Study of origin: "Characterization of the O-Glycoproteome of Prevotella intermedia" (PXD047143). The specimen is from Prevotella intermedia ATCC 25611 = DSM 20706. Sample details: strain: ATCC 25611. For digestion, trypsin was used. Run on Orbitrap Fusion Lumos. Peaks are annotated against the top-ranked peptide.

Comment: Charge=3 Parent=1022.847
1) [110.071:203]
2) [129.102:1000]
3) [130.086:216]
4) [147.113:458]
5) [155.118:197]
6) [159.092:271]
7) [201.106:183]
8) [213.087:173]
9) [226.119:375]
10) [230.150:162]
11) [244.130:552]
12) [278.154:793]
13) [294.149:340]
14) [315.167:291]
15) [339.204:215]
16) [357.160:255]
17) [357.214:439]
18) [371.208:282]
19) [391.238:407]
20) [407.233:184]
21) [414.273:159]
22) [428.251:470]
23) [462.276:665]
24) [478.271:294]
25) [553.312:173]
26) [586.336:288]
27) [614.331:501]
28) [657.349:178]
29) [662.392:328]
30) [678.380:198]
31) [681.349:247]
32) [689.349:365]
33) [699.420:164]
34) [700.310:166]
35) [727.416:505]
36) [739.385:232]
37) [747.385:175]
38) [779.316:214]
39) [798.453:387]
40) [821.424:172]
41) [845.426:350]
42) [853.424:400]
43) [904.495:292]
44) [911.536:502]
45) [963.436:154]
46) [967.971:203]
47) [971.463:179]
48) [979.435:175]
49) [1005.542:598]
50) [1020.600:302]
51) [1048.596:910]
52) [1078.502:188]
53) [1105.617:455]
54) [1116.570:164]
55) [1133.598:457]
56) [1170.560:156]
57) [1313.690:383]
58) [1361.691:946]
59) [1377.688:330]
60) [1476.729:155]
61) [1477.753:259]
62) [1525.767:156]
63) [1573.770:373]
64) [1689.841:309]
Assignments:
147.113	y1
278.154	y2
391.238	y3
462.276	y4
662.392	y6
904.495	y8
1005.542	y9
1133.598	y10
1361.691	y12
681.349	y12 2+
1476.729	y13
1573.770	y14
1078.502	y20 2+
1170.560	y22 2+
244.130	b2
357.214	b3
428.251	b4
614.331	b5
727.416	b6
798.453	b7
911.536	b8
1048.596	b9
1105.617	b10
553.312	b10 2+
747.385	b14 2+
853.424	b16 2+
129.102	y1-H2O
130.086	y1-NH3
1116.570	y10-NH3
226.119	b2-H2O
339.204	b3-H2O
586.336	a5
699.420	a6
1020.600	a9
213.087	internal-PD
357.160	internal-PMQ
371.208	internal-LAW
700.310	internal-PMQTNQ
110.071	H immonium
159.092	W immonium
Best hit: KDLAWIALHGPM[Oxidation]GSPDPMQTNQSIAIMK
ID confidence: 0.70
Other possibilities: KDLAWIALHGPMGSPDPM[Oxidation]QTNQSIAIMK 0.25
The peaks do not settle the modification site.
Measured neutral mass: 3065.519 Da